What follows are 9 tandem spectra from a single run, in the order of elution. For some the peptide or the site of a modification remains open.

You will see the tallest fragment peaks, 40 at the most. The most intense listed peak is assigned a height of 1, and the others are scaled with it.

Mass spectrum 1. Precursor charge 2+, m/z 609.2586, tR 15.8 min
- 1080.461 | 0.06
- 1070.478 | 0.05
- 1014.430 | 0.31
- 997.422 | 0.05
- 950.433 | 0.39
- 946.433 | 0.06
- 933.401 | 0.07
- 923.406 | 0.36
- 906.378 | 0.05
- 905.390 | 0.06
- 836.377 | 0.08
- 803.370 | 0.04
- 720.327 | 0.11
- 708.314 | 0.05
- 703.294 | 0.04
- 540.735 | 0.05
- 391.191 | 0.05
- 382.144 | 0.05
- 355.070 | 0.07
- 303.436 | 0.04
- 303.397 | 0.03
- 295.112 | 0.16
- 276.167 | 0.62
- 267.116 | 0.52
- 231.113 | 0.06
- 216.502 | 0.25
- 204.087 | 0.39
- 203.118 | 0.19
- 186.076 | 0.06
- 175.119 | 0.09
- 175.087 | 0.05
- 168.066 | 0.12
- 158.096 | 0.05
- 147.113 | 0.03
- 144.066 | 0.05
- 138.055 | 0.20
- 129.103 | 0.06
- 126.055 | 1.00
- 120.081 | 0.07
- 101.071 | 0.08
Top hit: M(ox)FSQN(hexnac)DTR
Confidence: 90%
Assigned peaks:
- 1080.461 | 0.06 "n/a"
- 1070.478 | 0.05 "y7"
- 1014.430 | 0.31 "n/a"
- 997.422 | 0.05 "n/a"
- 950.433 | 0.39 "n/a"
- 946.433 | 0.06 "n/a"
- 933.401 | 0.07 "n/a"
- 923.406 | 0.36 "y6"
- 906.378 | 0.05 "y6-NH3"
- 905.390 | 0.06 "y6-H2O"
- 836.377 | 0.08 "y5"
- 803.370 | 0.04 "n/a"
- 720.327 | 0.11 "n/a"
- 708.314 | 0.05 "y4"
- 703.294 | 0.04 "n/a"
- 540.735 | 0.05 "n/a"
- 391.191 | 0.05 "y3"
- 382.144 | 0.05 "b3"
- 355.070 | 0.07 "n/a"
- 303.436 | 0.04 "n/a"
- 303.397 | 0.03 "n/a"
- 295.112 | 0.16 "b2"
- 276.167 | 0.62 "y2"
- 267.116 | 0.52 "a2"
- 231.113 | 0.06 "b2-CH4SO"
- 216.502 | 0.25 "n/a"
- 204.087 | 0.39 "n/a"
- 203.118 | 0.19 "n/a"
- 186.076 | 0.06 "n/a"
- 175.119 | 0.09 "y1"
- 175.087 | 0.05 "n/a"
- 168.066 | 0.12 "n/a"
- 158.096 | 0.05 "n/a"
- 147.113 | 0.03 "n/a"
- 144.066 | 0.05 "n/a"
- 138.055 | 0.20 "n/a"
- 129.103 | 0.06 "n/a"
- 126.055 | 1.00 "n/a"
- 120.081 | 0.07 "Imm-F"
- 101.071 | 0.08 "Imm-Q"

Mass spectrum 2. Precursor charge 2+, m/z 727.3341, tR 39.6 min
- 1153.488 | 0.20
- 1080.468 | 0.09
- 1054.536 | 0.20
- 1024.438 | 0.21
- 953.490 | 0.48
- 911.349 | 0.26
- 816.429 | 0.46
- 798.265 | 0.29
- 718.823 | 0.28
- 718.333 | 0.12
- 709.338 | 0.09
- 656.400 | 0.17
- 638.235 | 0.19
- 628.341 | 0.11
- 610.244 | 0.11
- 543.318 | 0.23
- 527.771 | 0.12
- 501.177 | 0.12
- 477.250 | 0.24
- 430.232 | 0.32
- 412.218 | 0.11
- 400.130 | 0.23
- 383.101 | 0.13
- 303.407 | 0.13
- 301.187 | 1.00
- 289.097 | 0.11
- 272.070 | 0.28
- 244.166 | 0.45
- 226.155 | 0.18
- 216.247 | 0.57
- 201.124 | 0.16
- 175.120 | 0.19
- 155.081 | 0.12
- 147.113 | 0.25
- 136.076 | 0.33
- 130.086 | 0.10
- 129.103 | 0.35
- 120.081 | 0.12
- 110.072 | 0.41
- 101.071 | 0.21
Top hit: C(cam)QQ(-nh3)THC(cam)IIEGPK
Confidence: 70%
Competing matches: C(cam)Q(-nh3)QTHC(cam)IIEGPK (5%)
Assigned peaks under the best match:
- 1153.488 | 0.20 "b9"
- 1080.468 | 0.09 "n/a"
- 1054.536 | 0.20 "y9"
- 1024.438 | 0.21 "b8"
- 953.490 | 0.48 "y8"
- 911.349 | 0.26 "b7"
- 816.429 | 0.46 "y7"
- 798.265 | 0.29 "b6"
- 718.823 | 0.28 "precursor-NH3++"
- 718.333 | 0.12 "precursor-H2O++"
- 709.338 | 0.09 "n/a"
- 656.400 | 0.17 "y6"
- 638.235 | 0.19 "b5"
- 628.341 | 0.11 "n/a"
- 610.244 | 0.11 "a5"
- 543.318 | 0.23 "y5"
- 527.771 | 0.12 "y9++"
- 501.177 | 0.12 "b4"
- 477.250 | 0.24 "y8++"
- 430.232 | 0.32 "y4"
- 412.218 | 0.11 "y4-H2O"
- 400.130 | 0.23 "b3"
- 383.101 | 0.13 "b3-NH3"
- 303.407 | 0.13 "n/a"
- 301.187 | 1.00 "y3"
- 289.097 | 0.11 "b2"
- 272.070 | 0.28 "b2-NH3"
- 244.166 | 0.45 "y2"
- 226.155 | 0.18 "y2-H2O"
- 216.247 | 0.57 "n/a"
- 201.124 | 0.16 "n/a"
- 175.120 | 0.19 "n/a"
- 155.081 | 0.12 "int. GP"
- 147.113 | 0.25 "y1"
- 136.076 | 0.33 "n/a"
- 130.086 | 0.10 "y1-NH3"
- 129.103 | 0.35 "y1-H2O"
- 120.081 | 0.12 "n/a"
- 110.072 | 0.41 "Imm-H"
- 101.071 | 0.21 "Imm-Q"

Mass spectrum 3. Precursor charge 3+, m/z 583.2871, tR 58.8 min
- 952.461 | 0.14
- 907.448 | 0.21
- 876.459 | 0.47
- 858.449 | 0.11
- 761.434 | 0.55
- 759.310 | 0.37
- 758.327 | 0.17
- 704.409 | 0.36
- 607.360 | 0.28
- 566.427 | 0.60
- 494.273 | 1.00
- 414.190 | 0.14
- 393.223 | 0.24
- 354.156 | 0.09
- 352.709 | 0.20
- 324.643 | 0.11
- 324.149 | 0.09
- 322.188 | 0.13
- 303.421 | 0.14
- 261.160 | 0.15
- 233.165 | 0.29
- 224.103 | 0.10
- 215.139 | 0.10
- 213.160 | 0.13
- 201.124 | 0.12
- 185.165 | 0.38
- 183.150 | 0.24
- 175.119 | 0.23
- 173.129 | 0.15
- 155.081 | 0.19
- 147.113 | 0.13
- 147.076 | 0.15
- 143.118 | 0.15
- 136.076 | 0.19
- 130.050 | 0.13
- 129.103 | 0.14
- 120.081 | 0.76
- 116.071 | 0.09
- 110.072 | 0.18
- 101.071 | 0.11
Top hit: FSHSGN(deam)QLDGPITAFR
Confidence: 75%
Competing matches: FSHSGNQ(deam)LDGPITAFR (15%)
Assigned peaks under the best match:
- 952.461 | 0.14 "n/a"
- 907.448 | 0.21 "n/a"
- 876.459 | 0.47 "y8"
- 858.449 | 0.11 "y8-H2O"
- 761.434 | 0.55 "y7"
- 759.310 | 0.37 "b7"
- 758.327 | 0.17 "n/a"
- 704.409 | 0.36 "y6"
- 607.360 | 0.28 "y5"
- 566.427 | 0.60 "n/a"
- 494.273 | 1.00 "y4"
- 414.190 | 0.14 "n/a"
- 393.223 | 0.24 "y3"
- 354.156 | 0.09 "b3-H2O"
- 352.709 | 0.20 "y6++"
- 324.643 | 0.11 "n/a"
- 324.149 | 0.09 "n/a"
- 322.188 | 0.13 "y2"
- 303.421 | 0.14 "n/a"
- 261.160 | 0.15 "n/a"
- 233.165 | 0.29 "n/a"
- 224.103 | 0.10 "n/a"
- 215.139 | 0.10 "int. IT"
- 213.160 | 0.13 "n/a"
- 201.124 | 0.12 "n/a"
- 185.165 | 0.38 "n/a"
- 183.150 | 0.24 "n/a"
- 175.119 | 0.23 "y1"
- 173.129 | 0.15 "n/a"
- 155.081 | 0.19 "int. GP"
- 147.113 | 0.13 "n/a"
- 147.076 | 0.15 "n/a"
- 143.118 | 0.15 "n/a"
- 136.076 | 0.19 "n/a"
- 130.050 | 0.13 "n/a"
- 129.103 | 0.14 "n/a"
- 120.081 | 0.76 "Imm-F"
- 116.071 | 0.09 "n/a"
- 110.072 | 0.18 "Imm-H"
- 101.071 | 0.11 "Imm-Q"

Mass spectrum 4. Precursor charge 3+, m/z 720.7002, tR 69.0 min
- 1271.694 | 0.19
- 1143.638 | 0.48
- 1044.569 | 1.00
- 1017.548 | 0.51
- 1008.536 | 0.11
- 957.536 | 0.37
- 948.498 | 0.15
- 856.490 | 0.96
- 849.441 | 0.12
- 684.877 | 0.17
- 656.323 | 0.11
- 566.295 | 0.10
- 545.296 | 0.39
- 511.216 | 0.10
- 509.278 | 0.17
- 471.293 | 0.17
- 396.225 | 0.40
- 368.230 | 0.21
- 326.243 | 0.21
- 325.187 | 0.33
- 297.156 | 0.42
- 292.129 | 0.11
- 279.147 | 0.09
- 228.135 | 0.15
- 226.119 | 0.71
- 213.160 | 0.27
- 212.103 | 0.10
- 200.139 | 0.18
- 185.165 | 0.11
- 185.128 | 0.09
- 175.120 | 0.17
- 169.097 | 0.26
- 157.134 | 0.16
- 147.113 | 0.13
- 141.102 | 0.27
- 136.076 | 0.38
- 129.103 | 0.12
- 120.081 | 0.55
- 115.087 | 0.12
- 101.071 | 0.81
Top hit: QN(deam)GNLLQMSPQVTYNPNLK
Confidence: 45%
Competing matches: QNGN(deam)LLQMSPQVTYNPNLK (10%)
Assigned peaks under the best match:
- 1271.694 | 0.19 "n/a"
- 1143.638 | 0.48 "n/a"
- 1044.569 | 1.00 "n/a"
- 1017.548 | 0.51 "n/a"
- 1008.536 | 0.11 "n/a"
- 957.536 | 0.37 "n/a"
- 948.498 | 0.15 "y8"
- 856.490 | 0.96 "n/a"
- 849.441 | 0.12 "y7"
- 684.877 | 0.17 "n/a"
- 656.323 | 0.11 "n/a"
- 566.295 | 0.10 "n/a"
- 545.296 | 0.39 "n/a"
- 511.216 | 0.10 "b5-NH3"
- 509.278 | 0.17 "n/a"
- 471.293 | 0.17 "y4"
- 396.225 | 0.40 "n/a"
- 368.230 | 0.21 "n/a"
- 326.243 | 0.21 "n/a"
- 325.187 | 0.33 "n/a"
- 297.156 | 0.42 "n/a"
- 292.129 | 0.11 "n/a"
- 279.147 | 0.09 "n/a"
- 228.135 | 0.15 "n/a"
- 226.119 | 0.71 "n/a"
- 213.160 | 0.27 "n/a"
- 212.103 | 0.10 "n/a"
- 200.139 | 0.18 "n/a"
- 185.165 | 0.11 "n/a"
- 185.128 | 0.09 "n/a"
- 175.120 | 0.17 "n/a"
- 169.097 | 0.26 "n/a"
- 157.134 | 0.16 "n/a"
- 147.113 | 0.13 "y1"
- 141.102 | 0.27 "n/a"
- 136.076 | 0.38 "Imm-Y"
- 129.103 | 0.12 "y1-H2O"
- 120.081 | 0.55 "n/a"
- 115.087 | 0.12 "n/a"
- 101.071 | 0.81 "a1"

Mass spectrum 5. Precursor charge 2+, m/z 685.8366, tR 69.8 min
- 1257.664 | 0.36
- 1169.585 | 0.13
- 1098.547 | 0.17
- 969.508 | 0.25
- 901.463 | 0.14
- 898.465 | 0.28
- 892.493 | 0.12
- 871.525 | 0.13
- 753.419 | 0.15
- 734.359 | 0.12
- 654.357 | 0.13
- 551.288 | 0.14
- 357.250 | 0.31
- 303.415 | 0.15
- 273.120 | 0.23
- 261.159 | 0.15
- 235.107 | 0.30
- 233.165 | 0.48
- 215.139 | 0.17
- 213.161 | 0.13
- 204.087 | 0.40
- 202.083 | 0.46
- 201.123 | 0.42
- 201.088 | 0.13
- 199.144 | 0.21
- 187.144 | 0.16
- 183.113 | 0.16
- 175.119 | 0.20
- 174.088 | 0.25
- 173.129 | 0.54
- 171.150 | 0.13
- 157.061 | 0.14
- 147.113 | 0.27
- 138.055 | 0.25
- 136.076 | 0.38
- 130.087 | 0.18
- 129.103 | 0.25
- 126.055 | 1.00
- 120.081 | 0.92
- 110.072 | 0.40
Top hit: NSAEASFLSSMVK
Confidence: 99%
Assigned peaks:
- 1257.664 | 0.36 "n/a"
- 1169.585 | 0.13 "y11"
- 1098.547 | 0.17 "y10"
- 969.508 | 0.25 "y9"
- 901.463 | 0.14 "n/a"
- 898.465 | 0.28 "y8"
- 892.493 | 0.12 "n/a"
- 871.525 | 0.13 "n/a"
- 753.419 | 0.15 "n/a"
- 734.359 | 0.12 "n/a"
- 654.357 | 0.13 "n/a"
- 551.288 | 0.14 "y5"
- 357.250 | 0.31 "n/a"
- 303.415 | 0.15 "n/a"
- 273.120 | 0.23 "b3"
- 261.159 | 0.15 "n/a"
- 235.107 | 0.30 "n/a"
- 233.165 | 0.48 "n/a"
- 215.139 | 0.17 "n/a"
- 213.161 | 0.13 "n/a"
- 204.087 | 0.40 "n/a"
- 202.083 | 0.46 "b2"
- 201.123 | 0.42 "n/a"
- 201.088 | 0.13 "n/a"
- 199.144 | 0.21 "n/a"
- 187.144 | 0.16 "n/a"
- 183.113 | 0.16 "n/a"
- 175.119 | 0.20 "n/a"
- 174.088 | 0.25 "a2"
- 173.129 | 0.54 "n/a"
- 171.150 | 0.13 "n/a"
- 157.061 | 0.14 "n/a"
- 147.113 | 0.27 "y1"
- 138.055 | 0.25 "n/a"
- 136.076 | 0.38 "n/a"
- 130.087 | 0.18 "y1-NH3"
- 129.103 | 0.25 "y1-H2O"
- 126.055 | 1.00 "n/a"
- 120.081 | 0.92 "Imm-F"
- 110.072 | 0.40 "n/a"

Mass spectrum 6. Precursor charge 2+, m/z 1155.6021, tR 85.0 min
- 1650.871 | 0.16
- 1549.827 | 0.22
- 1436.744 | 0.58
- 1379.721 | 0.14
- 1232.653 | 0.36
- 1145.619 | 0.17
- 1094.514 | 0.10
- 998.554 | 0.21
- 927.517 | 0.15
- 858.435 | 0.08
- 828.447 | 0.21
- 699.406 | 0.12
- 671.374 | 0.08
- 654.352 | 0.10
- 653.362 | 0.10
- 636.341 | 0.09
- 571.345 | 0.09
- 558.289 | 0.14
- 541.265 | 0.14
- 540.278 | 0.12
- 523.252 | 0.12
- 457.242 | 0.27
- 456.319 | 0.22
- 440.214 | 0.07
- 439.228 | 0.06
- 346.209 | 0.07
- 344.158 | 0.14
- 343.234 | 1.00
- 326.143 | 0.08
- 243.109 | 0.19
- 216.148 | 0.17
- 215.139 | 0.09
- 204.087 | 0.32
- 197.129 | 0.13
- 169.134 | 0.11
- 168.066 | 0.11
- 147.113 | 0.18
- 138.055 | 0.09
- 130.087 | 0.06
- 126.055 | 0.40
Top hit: no reliable match

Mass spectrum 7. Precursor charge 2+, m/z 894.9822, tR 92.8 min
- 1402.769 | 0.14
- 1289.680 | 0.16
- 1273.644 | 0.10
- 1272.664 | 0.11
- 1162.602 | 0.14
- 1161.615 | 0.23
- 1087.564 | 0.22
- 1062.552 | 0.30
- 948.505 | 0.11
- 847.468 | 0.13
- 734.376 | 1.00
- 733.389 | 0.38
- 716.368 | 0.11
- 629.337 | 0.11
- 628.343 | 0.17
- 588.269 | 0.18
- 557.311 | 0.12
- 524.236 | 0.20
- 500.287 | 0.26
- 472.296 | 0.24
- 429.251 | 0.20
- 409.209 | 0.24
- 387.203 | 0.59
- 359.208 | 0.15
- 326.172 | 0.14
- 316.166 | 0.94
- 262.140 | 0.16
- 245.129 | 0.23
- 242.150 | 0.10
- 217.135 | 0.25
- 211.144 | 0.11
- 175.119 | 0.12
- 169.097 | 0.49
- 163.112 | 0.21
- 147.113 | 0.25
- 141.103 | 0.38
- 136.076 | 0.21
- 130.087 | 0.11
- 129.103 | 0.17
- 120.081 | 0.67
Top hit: APFALQVNTLPLN(deam)FDK
Confidence: 99%
Assigned peaks:
- 1402.769 | 0.14 "y12"
- 1289.680 | 0.16 "y11"
- 1273.644 | 0.10 "n/a"
- 1272.664 | 0.11 "n/a"
- 1162.602 | 0.14 "n/a"
- 1161.615 | 0.23 "y10"
- 1087.564 | 0.22 "n/a"
- 1062.552 | 0.30 "y9"
- 948.505 | 0.11 "y8"
- 847.468 | 0.13 "n/a"
- 734.376 | 1.00 "y6"
- 733.389 | 0.38 "n/a"
- 716.368 | 0.11 "y6-H2O"
- 629.337 | 0.11 "n/a"
- 628.343 | 0.17 "b6"
- 588.269 | 0.18 "int. PLN(deam)FD"
- 557.311 | 0.12 "int. PFALQ"
- 524.236 | 0.20 "y4"
- 500.287 | 0.26 "b5"
- 472.296 | 0.24 "a5"
- 429.251 | 0.20 "int. PFAL"
- 409.209 | 0.24 "y3"
- 387.203 | 0.59 "b4"
- 359.208 | 0.15 "a4"
- 326.172 | 0.14 "int. PLN(deam)"
- 316.166 | 0.94 "b3"
- 262.140 | 0.16 "y2"
- 245.129 | 0.23 "int. PF"
- 242.150 | 0.10 "int. LQ"
- 217.135 | 0.25 "int. PF-CO"
- 211.144 | 0.11 "int. LP"
- 175.119 | 0.12 "n/a"
- 169.097 | 0.49 "b2"
- 163.112 | 0.21 "n/a"
- 147.113 | 0.25 "y1"
- 141.103 | 0.38 "a2"
- 136.076 | 0.21 "n/a"
- 130.087 | 0.11 "y1-NH3"
- 129.103 | 0.17 "y1-H2O"
- 120.081 | 0.67 "Imm-F"

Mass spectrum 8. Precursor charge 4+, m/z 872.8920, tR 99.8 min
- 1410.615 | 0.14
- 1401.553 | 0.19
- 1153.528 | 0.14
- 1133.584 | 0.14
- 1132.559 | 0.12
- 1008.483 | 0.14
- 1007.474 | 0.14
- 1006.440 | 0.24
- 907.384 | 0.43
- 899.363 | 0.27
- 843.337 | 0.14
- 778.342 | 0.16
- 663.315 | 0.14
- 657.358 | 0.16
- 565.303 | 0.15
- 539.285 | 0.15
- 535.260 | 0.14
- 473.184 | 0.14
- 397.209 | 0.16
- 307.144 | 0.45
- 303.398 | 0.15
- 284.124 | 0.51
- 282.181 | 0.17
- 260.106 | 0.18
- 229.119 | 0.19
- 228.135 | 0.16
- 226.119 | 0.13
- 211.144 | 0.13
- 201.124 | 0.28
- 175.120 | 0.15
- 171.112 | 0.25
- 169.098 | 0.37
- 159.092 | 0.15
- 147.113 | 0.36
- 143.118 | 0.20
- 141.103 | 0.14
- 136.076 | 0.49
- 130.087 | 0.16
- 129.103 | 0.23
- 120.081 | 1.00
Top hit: AHC(triox)LSEVEHDTMPADLPAIAADFVEDQEVC(cam)K
Confidence: 35%
Assigned peaks:
- 1410.615 | 0.14 "y12"
- 1401.553 | 0.19 "b12"
- 1153.528 | 0.14 "y9"
- 1133.584 | 0.14 "n/a"
- 1132.559 | 0.12 "n/a"
- 1008.483 | 0.14 "n/a"
- 1007.474 | 0.14 "n/a"
- 1006.440 | 0.24 "y8"
- 907.384 | 0.43 "y7"
- 899.363 | 0.27 "b16++"
- 843.337 | 0.14 "n/a"
- 778.342 | 0.16 "y6"
- 663.315 | 0.14 "y5"
- 657.358 | 0.16 "n/a"
- 565.303 | 0.15 "int. PADLPA"
- 539.285 | 0.15 "int. PAIAAD"
- 535.260 | 0.14 "y4"
- 473.184 | 0.14 "b4"
- 397.209 | 0.16 "int. PADL"
- 307.144 | 0.45 "y2"
- 303.398 | 0.15 "n/a"
- 284.124 | 0.51 "int. PAD"
- 282.181 | 0.17 "int. LPA"
- 260.106 | 0.18 "int. VC(cam)"
- 229.119 | 0.19 "int. EV"
- 228.135 | 0.16 "n/a"
- 226.119 | 0.13 "n/a"
- 211.144 | 0.13 "int. LP"
- 201.124 | 0.28 "int. LS"
- 175.120 | 0.15 "n/a"
- 171.112 | 0.25 "n/a"
- 169.098 | 0.37 "int. PA"
- 159.092 | 0.15 "n/a"
- 147.113 | 0.36 "y1"
- 143.118 | 0.20 "n/a"
- 141.103 | 0.14 "int. PA-CO"
- 136.076 | 0.49 "n/a"
- 130.087 | 0.16 "y1-NH3"
- 129.103 | 0.23 "y1-H2O"
- 120.081 | 1.00 "Imm-F"

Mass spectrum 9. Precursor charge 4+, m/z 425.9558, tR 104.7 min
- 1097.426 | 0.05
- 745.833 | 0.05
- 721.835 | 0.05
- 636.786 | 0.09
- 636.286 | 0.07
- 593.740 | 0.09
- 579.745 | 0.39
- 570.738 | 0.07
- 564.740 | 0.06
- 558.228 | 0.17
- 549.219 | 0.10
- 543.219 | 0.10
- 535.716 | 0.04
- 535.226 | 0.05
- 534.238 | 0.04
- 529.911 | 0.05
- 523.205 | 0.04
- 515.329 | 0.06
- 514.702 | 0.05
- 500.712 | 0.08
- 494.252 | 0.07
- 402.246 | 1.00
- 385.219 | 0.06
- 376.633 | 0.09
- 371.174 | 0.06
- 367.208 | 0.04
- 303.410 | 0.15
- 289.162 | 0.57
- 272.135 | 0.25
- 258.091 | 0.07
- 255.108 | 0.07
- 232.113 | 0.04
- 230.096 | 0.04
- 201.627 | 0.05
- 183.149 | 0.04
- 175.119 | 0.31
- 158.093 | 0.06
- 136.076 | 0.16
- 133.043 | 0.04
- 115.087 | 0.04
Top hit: LPC(cam)VEDYLSAILNR with a calcium ion in place of two protons (+37.947 Da); the site is not settled
Confidence: 40%
Assigned peaks:
- 1097.426 | 0.05 "b9-H2O"
- 745.833 | 0.05 "y12++"
- 721.835 | 0.05 "n/a"
- 636.786 | 0.09 "n/a"
- 636.286 | 0.07 "n/a"
- 593.740 | 0.09 "n/a"
- 579.745 | 0.39 "n/a"
- 570.738 | 0.07 "n/a"
- 564.740 | 0.06 "n/a"
- 558.228 | 0.17 "n/a"
- 549.219 | 0.10 "n/a"
- 543.219 | 0.10 "n/a"
- 535.716 | 0.04 "n/a"
- 535.226 | 0.05 "n/a"
- 534.238 | 0.04 "n/a"
- 529.911 | 0.05 "n/a"
- 523.205 | 0.04 "n/a"
- 515.329 | 0.06 "y4"
- 514.702 | 0.05 "n/a"
- 500.712 | 0.08 "n/a"
- 494.252 | 0.07 "n/a"
- 402.246 | 1.00 "y3"
- 385.219 | 0.06 "y3-NH3"
- 376.633 | 0.09 "n/a"
- 371.174 | 0.06 "b3"
- 367.208 | 0.04 "n/a"
- 303.410 | 0.15 "n/a"
- 289.162 | 0.57 "y2"
- 272.135 | 0.25 "y2-NH3"
- 258.091 | 0.07 "int. PC(cam)"
- 255.108 | 0.07 "n/a"
- 232.113 | 0.04 "n/a"
- 230.096 | 0.04 "int. PC(cam)-CO"
- 201.627 | 0.05 "y3++"
- 183.149 | 0.04 "a2"
- 175.119 | 0.31 "y1"
- 158.093 | 0.06 "y1-NH3"
- 136.076 | 0.16 "Imm-Y"
- 133.043 | 0.04 "Imm-C(cam)"
- 115.087 | 0.04 "n/a"

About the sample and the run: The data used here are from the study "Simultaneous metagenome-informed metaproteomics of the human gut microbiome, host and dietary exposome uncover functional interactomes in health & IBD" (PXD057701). The study covers Homo sapiens and Mus musculus. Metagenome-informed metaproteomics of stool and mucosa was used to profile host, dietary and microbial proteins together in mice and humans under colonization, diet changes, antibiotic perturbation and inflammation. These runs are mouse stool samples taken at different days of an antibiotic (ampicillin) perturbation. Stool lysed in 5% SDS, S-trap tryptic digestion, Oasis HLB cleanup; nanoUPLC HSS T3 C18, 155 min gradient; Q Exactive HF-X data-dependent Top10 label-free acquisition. The enzyme used for digestion was trypsin. Peptides were fragmented with HCD.